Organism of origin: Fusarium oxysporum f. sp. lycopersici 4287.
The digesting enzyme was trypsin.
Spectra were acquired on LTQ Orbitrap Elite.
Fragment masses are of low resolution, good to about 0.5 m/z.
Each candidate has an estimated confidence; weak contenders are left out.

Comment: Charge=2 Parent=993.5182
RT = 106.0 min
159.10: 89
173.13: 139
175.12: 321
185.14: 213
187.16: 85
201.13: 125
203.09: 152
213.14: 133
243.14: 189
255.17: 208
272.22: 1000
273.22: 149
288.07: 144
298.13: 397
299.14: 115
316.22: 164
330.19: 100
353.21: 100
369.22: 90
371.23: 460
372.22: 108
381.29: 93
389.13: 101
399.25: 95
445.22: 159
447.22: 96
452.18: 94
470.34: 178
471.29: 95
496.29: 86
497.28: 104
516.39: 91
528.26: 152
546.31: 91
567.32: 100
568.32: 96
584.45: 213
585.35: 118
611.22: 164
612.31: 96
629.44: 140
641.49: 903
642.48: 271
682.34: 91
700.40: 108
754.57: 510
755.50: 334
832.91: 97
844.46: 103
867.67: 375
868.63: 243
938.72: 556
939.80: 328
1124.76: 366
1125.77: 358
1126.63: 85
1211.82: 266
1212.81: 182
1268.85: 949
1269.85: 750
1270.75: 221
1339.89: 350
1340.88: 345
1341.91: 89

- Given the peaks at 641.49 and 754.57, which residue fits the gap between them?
  They sit 113.08 apart, and that matches leucine or isoleucine (L/I) (residue mass 113.08).

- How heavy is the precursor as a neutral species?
  1985.022 Da, obtained as 2 × (m/z − 1.00728).

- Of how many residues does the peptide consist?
  Its length is 19 residues.

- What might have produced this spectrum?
    DSLETTAGSWALLGNVVPR: almost certain

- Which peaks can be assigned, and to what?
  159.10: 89 [W immonium]
173.13: 139 [?]
175.12: 321 [a2 or y1]
185.14: 213 [b2-18]
187.16: 85 [?]
201.13: 125 [?]
203.09: 152 [b2]
213.14: 133 [?]
243.14: 189 [?]
255.17: 208 [y2-17]
272.22: 1000 [y2]
273.22: 149 [?]
288.07: 144 [?]
298.13: 397 [?]
299.14: 115 [?]
316.22: 164 [b3]
330.19: 100 [?]
353.21: 100 [?]
369.22: 90 [?]
371.23: 460 [y3]
372.22: 108 [y3 M+1]
381.29: 93 [?]
389.13: 101 [?]
399.25: 95 [?]
445.22: 159 [b4]
447.22: 96 [?]
452.18: 94 [?]
470.34: 178 [y4]
471.29: 95 [?]
496.29: 86 [?]
497.28: 104 [?]
516.39: 91 [?]
528.26: 152 [b5-18]
546.31: 91 [b5]
567.32: 100 [?]
568.32: 96 [?]
584.45: 213 [y5]
585.35: 118 [?]
611.22: 164 [?]
612.31: 96 [?]
629.44: 140 [b6-18]
641.49: 903 [y6]
642.48: 271 [y6 M+1]
682.34: 91 [?]
700.40: 108 [b7-18]
754.57: 510 [y7]
755.50: 334 [?]
832.91: 97 [?]
844.46: 103 [b9-18]
867.67: 375 [y8]
868.63: 243 [y8 M+1]
938.72: 556 [y9]
939.80: 328 [y9 M+1]
1124.76: 366 [y10]
1125.77: 358 [?]
1126.63: 85 [?]
1211.82: 266 [y11]
1212.81: 182 [y11 M+1]
1268.85: 949 [y12]
1269.85: 750 [y12 M+1]
1270.75: 221 [?]
1339.89: 350 [y13]
1340.88: 345 [y13 M+1]
1341.91: 89 [?]

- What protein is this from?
  Amidase domain-containing protein (FOXG_11632, A0A0J9WR52), residues 141 to 159.

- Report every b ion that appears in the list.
  b2, b3, b4 and b5.

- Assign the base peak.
  You are looking at y2 at m/z 272.22, which corresponds to the last 2 residues (PR), charge 1+.

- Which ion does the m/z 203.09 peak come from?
  The signal at m/z 203.09 is annotated b2: the first 2 residues (DS), charge 1+.